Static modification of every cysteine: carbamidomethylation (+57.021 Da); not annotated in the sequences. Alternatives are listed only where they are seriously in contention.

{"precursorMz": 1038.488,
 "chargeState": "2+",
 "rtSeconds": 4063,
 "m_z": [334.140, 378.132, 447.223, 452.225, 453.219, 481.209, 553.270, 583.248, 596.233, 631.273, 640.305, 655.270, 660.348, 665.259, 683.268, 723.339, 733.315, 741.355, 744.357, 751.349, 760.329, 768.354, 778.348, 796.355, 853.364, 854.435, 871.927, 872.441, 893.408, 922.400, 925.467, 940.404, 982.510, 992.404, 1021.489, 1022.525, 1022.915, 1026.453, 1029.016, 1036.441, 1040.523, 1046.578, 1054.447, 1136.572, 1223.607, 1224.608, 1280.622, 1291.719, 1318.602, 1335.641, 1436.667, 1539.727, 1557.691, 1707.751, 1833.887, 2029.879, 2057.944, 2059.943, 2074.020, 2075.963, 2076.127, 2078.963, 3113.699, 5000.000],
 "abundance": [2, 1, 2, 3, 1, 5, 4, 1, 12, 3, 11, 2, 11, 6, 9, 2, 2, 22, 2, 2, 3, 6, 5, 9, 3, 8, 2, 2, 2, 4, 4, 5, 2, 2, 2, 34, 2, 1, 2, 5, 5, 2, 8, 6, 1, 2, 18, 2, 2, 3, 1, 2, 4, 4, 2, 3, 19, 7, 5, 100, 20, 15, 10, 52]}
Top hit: FADFDSIGSNPALTSTYNR
Conf.: very high, 99%
Matched intensity: 62%; Cleavages seen: 14 of 18; Precursor neutral mass: 2074.961 Da
Fragment assignments: 334.140 b3 | 378.132 internal-DFD | 452.225 y3 | 481.209 b4 | 553.270 y4 | 596.233 b5 | 640.305 y5 | 655.270 a6 | 665.259 b6-H2O | 683.268 b6 | 723.339 y6-H2O | 741.355 y6 | 768.354 a7 | 778.348 b7-H2O | 796.355 b7 | 853.364 b8 | 854.435 y7 | 871.927 y16 2+ | 922.400 b9-H2O | 925.467 y8 | 940.404 b9 | 1022.525 y9 | 1026.453 a10 | 1036.441 b10-H2O | 1054.447 b10 | 1136.572 y10 | 1223.607 y11 | 1224.608 y11 iso1 | 1280.622 y12 | 1318.602 b13-NH3 | 1335.641 b13 | 1436.667 b14 | 2075.963 precursor

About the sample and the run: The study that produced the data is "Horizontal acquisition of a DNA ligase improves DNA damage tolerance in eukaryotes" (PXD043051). The sample was prepared from Adineta vaga. Conditions of this sample: material: whole animal soluble protein extract. The protease used was trypsin. Instrument used: timsTOF Pro.